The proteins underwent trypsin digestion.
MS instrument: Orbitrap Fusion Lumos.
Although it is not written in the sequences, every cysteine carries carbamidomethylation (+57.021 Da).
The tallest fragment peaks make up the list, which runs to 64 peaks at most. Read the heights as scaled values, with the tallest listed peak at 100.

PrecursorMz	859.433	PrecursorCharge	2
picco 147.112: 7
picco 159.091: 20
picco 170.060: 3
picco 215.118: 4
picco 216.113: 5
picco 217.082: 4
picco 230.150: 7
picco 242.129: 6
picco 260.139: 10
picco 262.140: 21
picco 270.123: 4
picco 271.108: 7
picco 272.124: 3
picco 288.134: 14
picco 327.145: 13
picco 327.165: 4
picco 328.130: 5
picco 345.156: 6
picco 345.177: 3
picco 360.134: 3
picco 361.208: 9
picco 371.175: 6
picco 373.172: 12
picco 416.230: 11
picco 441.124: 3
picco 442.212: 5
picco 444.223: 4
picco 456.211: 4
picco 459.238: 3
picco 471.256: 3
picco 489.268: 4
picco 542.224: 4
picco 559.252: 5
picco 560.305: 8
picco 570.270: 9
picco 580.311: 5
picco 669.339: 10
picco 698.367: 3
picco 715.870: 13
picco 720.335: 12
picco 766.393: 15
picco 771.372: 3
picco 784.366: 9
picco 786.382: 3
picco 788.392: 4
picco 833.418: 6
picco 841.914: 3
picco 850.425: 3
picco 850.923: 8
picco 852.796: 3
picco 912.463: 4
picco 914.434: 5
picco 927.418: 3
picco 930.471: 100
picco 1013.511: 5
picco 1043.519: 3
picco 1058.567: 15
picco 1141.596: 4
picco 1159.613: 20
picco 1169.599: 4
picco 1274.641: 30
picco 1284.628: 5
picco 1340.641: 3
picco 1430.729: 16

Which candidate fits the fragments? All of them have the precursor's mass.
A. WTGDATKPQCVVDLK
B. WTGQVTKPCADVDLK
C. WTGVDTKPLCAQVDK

Answer C: WTGVDTKPLCAQVDK. The b and y ions that match come to 7 for A, 7 for B and 21 for C.

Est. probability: 99%
Peak identities: 147.11 y1, 262.14 y2, 361.21 y3, 489.27 y4, 560.31 y5, 720.34 y6, 833.42 y7, 930.47 y8, 1058.57 y9, 1159.61 y10, 580.31 y10 2+, 1274.64 y11, 1430.73 y13, 715.87 y13 2+, 766.39 y14 2+, 288.13 b2, 345.16 b3, 444.22 b4, 559.25 b5, 788.39 b7, 786.38 b14 2+, 471.26 y4-H2O, 912.46 y8-H2O, 1141.60 y10-H2O, 270.12 b2-H2O, 327.15 b3-H2O, 771.37 b7-NH3, 1340.64 b12-NH3, 260.14 a2, 416.23 a4, 850.43 precursor-H2O 2+, 850.92 precursor-NH3 2+, 217.08 int(DT), 230.15 int(TK), 272.12 int(GVD), 327.17 int(DTK-H2O), 345.18 int(DTK), 360.13 int(CAQ), 371.18 int(PLC), 373.17 int(TGVD), 442.21 int(PLCA), 570.27 int(PLCAQ), 669.34 int(PLCAQV), 159.09 imm. W